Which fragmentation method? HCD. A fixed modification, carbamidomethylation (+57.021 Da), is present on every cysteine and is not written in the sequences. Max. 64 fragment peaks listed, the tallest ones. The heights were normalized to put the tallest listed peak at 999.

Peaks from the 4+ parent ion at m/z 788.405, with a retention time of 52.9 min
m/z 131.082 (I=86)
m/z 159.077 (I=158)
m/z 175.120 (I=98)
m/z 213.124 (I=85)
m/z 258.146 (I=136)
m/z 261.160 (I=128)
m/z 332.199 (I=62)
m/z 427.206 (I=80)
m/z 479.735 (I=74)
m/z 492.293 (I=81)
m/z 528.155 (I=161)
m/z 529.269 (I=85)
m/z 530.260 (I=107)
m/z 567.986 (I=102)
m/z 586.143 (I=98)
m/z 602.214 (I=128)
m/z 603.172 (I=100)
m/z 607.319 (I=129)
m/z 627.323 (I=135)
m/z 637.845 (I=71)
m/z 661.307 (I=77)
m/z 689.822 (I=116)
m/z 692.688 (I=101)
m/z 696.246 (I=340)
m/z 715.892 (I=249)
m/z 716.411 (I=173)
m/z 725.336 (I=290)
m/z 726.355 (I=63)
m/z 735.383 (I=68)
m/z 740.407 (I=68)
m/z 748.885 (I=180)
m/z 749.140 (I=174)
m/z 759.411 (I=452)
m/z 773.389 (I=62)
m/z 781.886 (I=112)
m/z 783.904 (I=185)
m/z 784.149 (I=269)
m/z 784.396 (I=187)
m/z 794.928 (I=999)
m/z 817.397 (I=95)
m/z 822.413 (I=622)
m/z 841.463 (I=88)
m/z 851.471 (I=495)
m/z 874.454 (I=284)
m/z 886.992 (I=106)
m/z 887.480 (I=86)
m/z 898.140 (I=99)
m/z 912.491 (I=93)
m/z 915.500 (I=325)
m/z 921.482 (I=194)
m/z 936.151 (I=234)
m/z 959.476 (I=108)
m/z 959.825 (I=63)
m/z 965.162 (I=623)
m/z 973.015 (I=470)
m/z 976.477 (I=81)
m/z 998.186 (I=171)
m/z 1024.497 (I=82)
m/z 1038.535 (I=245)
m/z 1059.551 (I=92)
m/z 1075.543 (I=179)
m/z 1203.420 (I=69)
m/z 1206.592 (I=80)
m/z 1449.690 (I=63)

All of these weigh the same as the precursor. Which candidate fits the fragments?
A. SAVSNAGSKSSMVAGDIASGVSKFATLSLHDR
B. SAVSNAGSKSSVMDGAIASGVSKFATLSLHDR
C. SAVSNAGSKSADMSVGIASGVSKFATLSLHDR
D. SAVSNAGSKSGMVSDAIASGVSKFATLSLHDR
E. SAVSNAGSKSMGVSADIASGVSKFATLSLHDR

Option: B; peptide: SAVSNAGSKSSVMDGAIASGVSKFATLSLHDR. In terms of matched b and y ions, the counts are 28 for A, 35 for B, 27 for C, 27 for D and 25 for E.

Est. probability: 0.99
What each peak is: a2 (131.082), b2 (159.077), y1 (175.120), b3 (258.146), y3 (427.206), b11-H2O++ (479.735), b12-H2O++ (529.269), b6 (530.260), y16+++ (567.986), y5 (627.323), y11++ (637.845), b14++ (661.307), b15++ (689.822), y20+++ (692.688), y13++ (715.892), b16++ (725.336), y6 (740.407), y30++++ (748.885), y30++++ M+1 (749.140), y14++ (759.411), b17++ (781.886), parent-H2O++++ (783.904), parent-NH3++++ (784.149), b9-H2O (784.396), y15++ (794.928), b18++ (817.397), y7 (841.463), y16++ (851.471), y26+++ (874.454), y17++ (886.992), y27+++ (898.140), y8 (912.491), y18++ (915.500), y28+++ (936.151), y29+++ (965.162), y19++ (973.015), b11 (976.477), y30+++ (998.186), y20++ (1038.535), y9 (1059.551), b12 (1075.543), b13 (1206.592), b16 (1449.690)